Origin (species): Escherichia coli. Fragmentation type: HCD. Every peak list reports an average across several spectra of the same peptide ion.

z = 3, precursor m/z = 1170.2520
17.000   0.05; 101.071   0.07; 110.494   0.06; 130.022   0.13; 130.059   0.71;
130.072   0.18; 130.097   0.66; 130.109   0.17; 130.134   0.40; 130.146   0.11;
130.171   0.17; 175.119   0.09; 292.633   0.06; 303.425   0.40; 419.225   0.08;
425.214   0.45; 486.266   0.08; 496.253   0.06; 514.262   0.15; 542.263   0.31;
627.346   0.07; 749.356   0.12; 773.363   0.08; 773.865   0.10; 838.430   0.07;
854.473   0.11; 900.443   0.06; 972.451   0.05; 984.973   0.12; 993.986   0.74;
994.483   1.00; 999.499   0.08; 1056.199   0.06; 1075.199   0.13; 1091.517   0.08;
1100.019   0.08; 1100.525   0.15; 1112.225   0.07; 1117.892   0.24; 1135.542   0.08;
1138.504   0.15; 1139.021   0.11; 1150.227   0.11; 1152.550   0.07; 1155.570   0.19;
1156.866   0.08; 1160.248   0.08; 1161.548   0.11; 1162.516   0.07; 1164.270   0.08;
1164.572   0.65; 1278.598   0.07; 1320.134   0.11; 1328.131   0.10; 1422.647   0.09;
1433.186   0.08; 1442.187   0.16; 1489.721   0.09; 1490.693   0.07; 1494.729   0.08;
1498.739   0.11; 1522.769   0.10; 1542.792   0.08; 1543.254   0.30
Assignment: SAQGGIINIVTQQPDSTPRGYIEGGVSSRDSYR
Conf.: very likely
Molecular formula: C148H238N46O53
Share of listed intensity explained: 45%
Ion assignments:
17.000   0.05 "none"; 101.071   0.07 "Imm-Q"; 110.494   0.06 "none"; 130.022   0.13 "none"; 130.059   0.71 "none";
130.072   0.18 "none"; 130.097   0.66 "none"; 130.109   0.17 "none"; 130.134   0.40 "none"; 130.146   0.11 "none";
130.171   0.17 "none"; 175.119   0.09 "y1"; 292.633   0.06 "none"; 303.425   0.40 "none"; 419.225   0.08 "none";
425.214   0.45 "y3"; 486.266   0.08 "a6"; 496.253   0.06 "b6-H2O"; 514.262   0.15 "b6"; 542.263   0.31 "y10++";
627.346   0.07 "b7"; 749.356   0.12 "none"; 773.363   0.08 "y14++"; 773.865   0.10 "y14++ iso1"; 838.430   0.07 "none";
854.473   0.11 "b9"; 900.443   0.06 "none"; 972.451   0.05 "none"; 984.973   0.12 "y18-H2O++"; 993.986   0.74 "y18++";
994.483   1.00 "y18++ iso1"; 999.499   0.08 "none"; 1056.199   0.06 "none"; 1075.199   0.13 "none"; 1091.517   0.08 "y20-NH3++";
1100.019   0.08 "y20++"; 1100.525   0.15 "y20++ iso1"; 1112.225   0.07 "none"; 1117.892   0.24 "none"; 1135.542   0.08 "none";
1138.504   0.15 "none"; 1139.021   0.11 "none"; 1150.227   0.11 "none"; 1152.550   0.07 "none"; 1155.570   0.19 "none";
1156.866   0.08 "none"; 1160.248   0.08 "none"; 1161.548   0.11 "none"; 1162.516   0.07 "none"; 1164.270   0.08 "precursor-H2O+++";
1164.572   0.65 "precursor-NH3+++"; 1278.598   0.07 "y23++"; 1320.134   0.11 "none"; 1328.131   0.10 "y24++"; 1422.647   0.09 "none";
1433.186   0.08 "y26-NH3++"; 1442.187   0.16 "none"; 1489.721   0.09 "y27-NH3++"; 1490.693   0.07 "none"; 1494.729   0.08 "none";
1498.739   0.11 "none"; 1522.769   0.10 "b15"; 1542.792   0.08 "b30++"; 1543.254   0.30 "none"